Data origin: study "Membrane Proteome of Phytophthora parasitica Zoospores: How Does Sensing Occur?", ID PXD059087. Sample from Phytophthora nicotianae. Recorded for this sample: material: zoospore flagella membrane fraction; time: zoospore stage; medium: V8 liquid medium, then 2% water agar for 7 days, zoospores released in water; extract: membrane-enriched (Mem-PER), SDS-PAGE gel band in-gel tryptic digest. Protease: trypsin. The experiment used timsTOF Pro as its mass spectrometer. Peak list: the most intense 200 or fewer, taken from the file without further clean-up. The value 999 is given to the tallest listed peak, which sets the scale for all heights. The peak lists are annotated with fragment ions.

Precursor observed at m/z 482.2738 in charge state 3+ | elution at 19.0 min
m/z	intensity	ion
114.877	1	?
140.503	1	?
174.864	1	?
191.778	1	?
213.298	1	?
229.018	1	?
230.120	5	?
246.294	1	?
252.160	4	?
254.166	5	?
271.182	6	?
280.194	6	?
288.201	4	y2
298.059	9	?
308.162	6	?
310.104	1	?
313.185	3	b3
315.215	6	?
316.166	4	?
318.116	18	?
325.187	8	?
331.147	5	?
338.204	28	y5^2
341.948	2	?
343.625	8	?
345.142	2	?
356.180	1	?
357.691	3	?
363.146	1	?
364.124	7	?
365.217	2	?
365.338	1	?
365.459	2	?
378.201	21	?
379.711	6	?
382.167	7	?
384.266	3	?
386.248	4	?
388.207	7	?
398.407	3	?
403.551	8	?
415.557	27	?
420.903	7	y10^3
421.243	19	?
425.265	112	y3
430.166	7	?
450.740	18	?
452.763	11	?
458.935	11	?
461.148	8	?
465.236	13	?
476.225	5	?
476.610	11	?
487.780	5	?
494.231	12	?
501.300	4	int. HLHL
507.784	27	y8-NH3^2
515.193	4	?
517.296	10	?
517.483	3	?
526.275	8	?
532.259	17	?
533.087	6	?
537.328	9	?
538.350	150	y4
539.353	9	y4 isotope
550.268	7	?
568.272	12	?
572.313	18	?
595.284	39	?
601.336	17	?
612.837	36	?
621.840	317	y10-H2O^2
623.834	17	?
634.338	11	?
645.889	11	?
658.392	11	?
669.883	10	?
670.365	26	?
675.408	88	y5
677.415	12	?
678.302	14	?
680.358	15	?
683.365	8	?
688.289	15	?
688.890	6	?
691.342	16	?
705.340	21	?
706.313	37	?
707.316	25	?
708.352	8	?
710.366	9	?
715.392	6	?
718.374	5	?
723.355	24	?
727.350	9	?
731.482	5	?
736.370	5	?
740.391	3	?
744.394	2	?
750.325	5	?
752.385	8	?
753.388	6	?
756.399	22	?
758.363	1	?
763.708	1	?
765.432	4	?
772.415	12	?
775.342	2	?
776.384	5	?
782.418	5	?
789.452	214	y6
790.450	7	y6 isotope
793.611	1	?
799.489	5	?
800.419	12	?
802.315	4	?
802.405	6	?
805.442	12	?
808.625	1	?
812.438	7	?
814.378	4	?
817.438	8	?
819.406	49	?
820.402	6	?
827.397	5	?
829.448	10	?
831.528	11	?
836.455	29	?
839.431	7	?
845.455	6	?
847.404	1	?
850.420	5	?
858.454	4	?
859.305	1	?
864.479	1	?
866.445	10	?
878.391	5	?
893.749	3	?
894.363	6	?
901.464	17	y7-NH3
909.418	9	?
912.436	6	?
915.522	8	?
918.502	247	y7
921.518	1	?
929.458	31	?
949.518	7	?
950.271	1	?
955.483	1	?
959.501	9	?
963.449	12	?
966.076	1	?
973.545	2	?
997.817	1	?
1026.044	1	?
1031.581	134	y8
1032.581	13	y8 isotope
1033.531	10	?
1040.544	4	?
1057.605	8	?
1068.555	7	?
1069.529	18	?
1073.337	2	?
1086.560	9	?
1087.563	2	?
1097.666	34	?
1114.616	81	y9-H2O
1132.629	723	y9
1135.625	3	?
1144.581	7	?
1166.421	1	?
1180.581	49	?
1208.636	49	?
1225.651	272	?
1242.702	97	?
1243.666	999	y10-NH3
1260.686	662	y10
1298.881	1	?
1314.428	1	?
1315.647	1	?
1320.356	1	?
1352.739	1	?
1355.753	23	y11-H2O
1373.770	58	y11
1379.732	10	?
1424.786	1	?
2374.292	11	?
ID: ALQTLENHLHLR
Probability correct: 99%
Formula: C63H105N21O18
Calculated mass: 1443.7946 Da
Matched intensity: 68%
Backbone bonds with an ion: 10 of 11
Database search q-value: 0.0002
Order not fixed by the main ion series: L11-R12